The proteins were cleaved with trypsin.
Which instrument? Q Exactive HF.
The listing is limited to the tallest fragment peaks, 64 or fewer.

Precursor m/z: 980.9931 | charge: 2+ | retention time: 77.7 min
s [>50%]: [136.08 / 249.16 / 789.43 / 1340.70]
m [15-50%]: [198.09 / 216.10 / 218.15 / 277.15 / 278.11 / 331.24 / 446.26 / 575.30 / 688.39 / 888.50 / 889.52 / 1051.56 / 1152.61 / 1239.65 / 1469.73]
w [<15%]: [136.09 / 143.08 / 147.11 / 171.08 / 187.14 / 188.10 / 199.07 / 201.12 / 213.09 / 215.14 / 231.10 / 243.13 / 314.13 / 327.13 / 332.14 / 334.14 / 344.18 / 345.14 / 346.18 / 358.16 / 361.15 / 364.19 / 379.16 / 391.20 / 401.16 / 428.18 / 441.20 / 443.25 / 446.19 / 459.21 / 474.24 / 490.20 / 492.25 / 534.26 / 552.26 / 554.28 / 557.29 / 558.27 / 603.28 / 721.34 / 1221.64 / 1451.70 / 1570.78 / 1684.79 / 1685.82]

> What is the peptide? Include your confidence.
#1 LYNTETSTYVTLEDLAK [firm, 99%]

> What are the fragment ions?
249.16: a2, 136.08: imm(Y), 789.43: y7, 1340.70: y12, 277.15: b2, 216.10: internal-NT, 888.50: y8, 1239.65: y11, 1051.56: y9, 446.26: y4, 575.30: y5, 278.11: internal-YN, 688.39: y6, 1152.61: y10, 218.15: y2, 331.24: y3, 198.09: internal-NT-H2O, 1469.73: y13, 1570.78: y14, 391.20: b3, 459.21: internal-TLED, 147.11: y1, 358.16: internal-LED, 231.10: internal-TE, 327.13: internal-NTE-H2O, 188.10: internal-NT-CO, 474.24: b4-H2O, 187.14: internal-TL-CO, 557.29: y5-H2O, 345.14: internal-NTE, 213.09: internal-TE-H2O, 492.25: b4, 558.27: y5-NH3, 379.16: internal-YNT, 215.14: internal-TL, 346.18: internal-TYV-H2O, 201.12: y2-NH3, 364.19: internal-TYV, 332.14: internal-TET, 243.13: internal-LE, 344.18: internal-TLE, 603.28: b5-H2O, 314.13: internal-TET-H2O, 1221.64: y11-H2O, 443.25: internal-VTLE

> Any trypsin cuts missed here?
There are none.